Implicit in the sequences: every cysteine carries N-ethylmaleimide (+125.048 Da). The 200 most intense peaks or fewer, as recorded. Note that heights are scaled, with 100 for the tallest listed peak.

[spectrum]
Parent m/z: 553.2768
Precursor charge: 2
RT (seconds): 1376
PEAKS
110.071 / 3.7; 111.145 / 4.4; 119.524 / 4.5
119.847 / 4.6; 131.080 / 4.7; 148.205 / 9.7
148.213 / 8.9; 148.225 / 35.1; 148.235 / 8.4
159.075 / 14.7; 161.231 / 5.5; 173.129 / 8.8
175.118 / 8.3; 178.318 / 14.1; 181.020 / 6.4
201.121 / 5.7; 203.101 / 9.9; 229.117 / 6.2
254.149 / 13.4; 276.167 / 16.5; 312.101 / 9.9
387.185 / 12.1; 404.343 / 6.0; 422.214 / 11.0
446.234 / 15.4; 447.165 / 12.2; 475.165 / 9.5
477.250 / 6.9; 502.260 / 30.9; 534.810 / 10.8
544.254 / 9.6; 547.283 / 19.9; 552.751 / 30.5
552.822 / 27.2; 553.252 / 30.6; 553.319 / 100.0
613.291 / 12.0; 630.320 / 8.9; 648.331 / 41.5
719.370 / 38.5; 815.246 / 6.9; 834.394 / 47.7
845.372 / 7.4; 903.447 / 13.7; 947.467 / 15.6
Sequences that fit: {"ASLDATTSRPS": "confident, 99%"}
Chemical formula: C44H76N14O19
Calculated mass: 1104.5411 Da
Precursor mass error: -1.9 ppm
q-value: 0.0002
Residues the ladder does not order: A1-S2, S8-R9, P10-S11
Fragment annotation:
131.080	a(2)
159.075	b(2)
173.129	SL-CO internal
201.121	SL internal
203.101	y(2)
229.117	LD internal
254.149	b(3)-H2O
387.185	b(4)
446.234	y(4)
547.283	y(5)
630.320	y(6)-H2O
648.331	y(6)
719.370	y(7)
834.394	y(8)
903.447	b(9)
947.467	y(9)

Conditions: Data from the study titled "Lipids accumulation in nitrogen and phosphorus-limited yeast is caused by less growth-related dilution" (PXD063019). Species in the dataset: Yarrowia lipolytica and Rhodotorula toruloides. The sample: strain: IFO0880; material: cells; method: label-free data-dependent acquisition, Orbitrap Fusion Lumos. Protein digestion was performed with trypsin. The data were collected using HCD fragmentation.